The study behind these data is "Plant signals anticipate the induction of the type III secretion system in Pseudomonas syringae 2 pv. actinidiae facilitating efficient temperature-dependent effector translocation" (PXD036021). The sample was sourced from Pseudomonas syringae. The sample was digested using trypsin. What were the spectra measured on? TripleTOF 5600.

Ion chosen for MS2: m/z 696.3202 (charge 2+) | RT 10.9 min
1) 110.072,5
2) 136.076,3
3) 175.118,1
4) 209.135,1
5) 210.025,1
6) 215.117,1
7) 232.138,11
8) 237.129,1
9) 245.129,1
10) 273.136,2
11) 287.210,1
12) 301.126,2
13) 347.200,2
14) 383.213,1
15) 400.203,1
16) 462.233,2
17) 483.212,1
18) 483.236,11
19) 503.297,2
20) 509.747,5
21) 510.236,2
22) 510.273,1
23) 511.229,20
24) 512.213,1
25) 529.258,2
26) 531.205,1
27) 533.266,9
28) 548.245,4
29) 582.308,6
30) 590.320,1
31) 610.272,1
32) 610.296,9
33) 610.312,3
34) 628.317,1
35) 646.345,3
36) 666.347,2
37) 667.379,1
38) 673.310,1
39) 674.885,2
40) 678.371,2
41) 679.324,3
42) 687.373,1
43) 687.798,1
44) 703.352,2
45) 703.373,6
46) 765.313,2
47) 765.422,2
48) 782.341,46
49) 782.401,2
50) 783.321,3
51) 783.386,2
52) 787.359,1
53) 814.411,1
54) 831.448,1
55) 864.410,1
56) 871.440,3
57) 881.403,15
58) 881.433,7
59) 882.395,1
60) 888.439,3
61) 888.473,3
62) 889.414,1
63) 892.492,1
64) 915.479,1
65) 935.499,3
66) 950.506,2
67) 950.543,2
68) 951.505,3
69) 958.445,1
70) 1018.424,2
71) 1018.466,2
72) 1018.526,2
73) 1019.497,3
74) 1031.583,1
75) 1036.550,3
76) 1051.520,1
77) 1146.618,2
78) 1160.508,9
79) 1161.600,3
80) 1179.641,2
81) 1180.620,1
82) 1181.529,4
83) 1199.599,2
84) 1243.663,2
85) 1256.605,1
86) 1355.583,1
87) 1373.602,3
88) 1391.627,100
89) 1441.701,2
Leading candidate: (pyro)-QVYHVSFNSDGR (secure)
Molecular formula: C61H86N18O20 | Explained intensity: 64% | Bond coverage: 8 of 11 | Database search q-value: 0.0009 | Order not shown by the fragments: Q1-V2, S6-F7, S9-D10
Identified fragments:
175.118 y1 +R
232.138 y2 +G
548.245 y5 +NSD
782.341 y7 +SF
881.403 y8 +V
1018.466 y9 +H
509.747 y9^2
1181.529 y10 +Y
511.229 b4
610.296 b5 +V
958.445 b8 +SFN
1160.508 b10 +SD
215.117 y2-NH3
765.313 y7-NH3
679.324 b6-H2O
483.236 a4
687.798 parent-NH3^2
1391.627 parent
110.072 imm. H
136.076 imm. Y